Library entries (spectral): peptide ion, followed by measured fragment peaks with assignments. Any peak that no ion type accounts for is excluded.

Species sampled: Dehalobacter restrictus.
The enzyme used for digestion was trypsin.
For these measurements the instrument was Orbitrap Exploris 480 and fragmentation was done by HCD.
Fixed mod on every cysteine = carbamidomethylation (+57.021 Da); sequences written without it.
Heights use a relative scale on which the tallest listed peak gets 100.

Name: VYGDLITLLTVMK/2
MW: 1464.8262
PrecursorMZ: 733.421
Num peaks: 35
129.102 6 y1-H2O
130.086 3 y1-NH3
136.076 100 Imm-Y
147.113 9 y1
201.124 5 TV internal
215.139 7 IT internal
221.093 4 YG internal
227.176 4 LI internal
229.118 3 DL internal
235.144 98 a2
263.139 25 b2
278.154 13 y2
286.140 10 GDL internal
310.212 6 LIT-H2O internal
320.161 7 b3
328.223 7 LIT internal
336.119 35 YGD internal
377.222 9 y3
399.224 7 GDLI internal
429.270 5 TLLT internal
435.187 13 b4
441.306 3 LITL internal
449.203 11 YGDL internal
478.269 23 y4
520.276 8 a5
548.270 4 b5
591.354 16 y5
704.438 11 y6
805.484 45 y7
918.568 29 y8
1031.652 9 y9
1146.678 5 y10
1185.695 3 y11-H2O
1203.701 38 y11
1366.760 6 y12
Confidence: very strong

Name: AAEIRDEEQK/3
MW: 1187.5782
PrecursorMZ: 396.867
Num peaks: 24
115.087 100 a2
129.102 78 y1-H2O
130.086 30 y1-NH3
143.081 38 b2
147.113 41 y1
173.092 12 AE-CO internal
201.087 10 AE internal
257.161 18 y2-H2O
258.145 36 y2-NH3
275.172 14 y2
386.203 4 y3-H2O
399.235 3 EIR internal
450.726 7 y7-NH3 2+
459.238 45 y7 2+
514.262 14 EIRD internal
514.754 14 y8-H2O 2+
515.249 16 y4-H2O
523.759 52 y8 2+
533.255 5 y4
550.765 12 y9-NH3 2+
559.278 57 y9 2+
648.284 6 y5
787.358 5 y6-NH3
804.386 4 y6
Confidence: very strong

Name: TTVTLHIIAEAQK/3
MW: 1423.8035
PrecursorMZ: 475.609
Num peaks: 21
110.071 59 Imm-H
129.102 58 y1-H2O
130.086 100 y1-NH3
147.113 74 y1
175.108 67 a2
185.092 15 b2-H2O
203.103 28 b2
257.162 11 y2-H2O
258.145 50 y2-NH3
275.172 18 y2
346.208 22 y3
352.198 15 TLH internal
451.268 17 VTLH internal
455.262 41 y8 2+
458.226 41 y4-NH3
546.290 29 y5
562.330 20 y10 2+
611.860 20 y11 2+
659.372 56 y6
772.456 37 y7
909.513 24 y8
Confidence: very strong

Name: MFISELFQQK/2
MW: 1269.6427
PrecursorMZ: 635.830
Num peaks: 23
120.081 57 Imm-F
129.102 6 y1-H2O
130.086 4 y1-NH3
147.113 6 y1
251.122 100 a2
257.161 4 y2-H2O
258.145 7 y2-NH3
275.172 10 y2
279.116 47 b2
330.166 14 ISE internal
385.219 10 y3-H2O
386.203 11 y3-NH3
389.219 3 LFQ internal
392.200 5 b3
403.229 9 y3
477.233 8 FISE internal
550.299 19 y4
663.383 14 y5
792.425 10 y6
862.428 6 y7-NH3
879.456 53 y7
992.541 29 y8
1139.618 7 y9
Confidence: very strong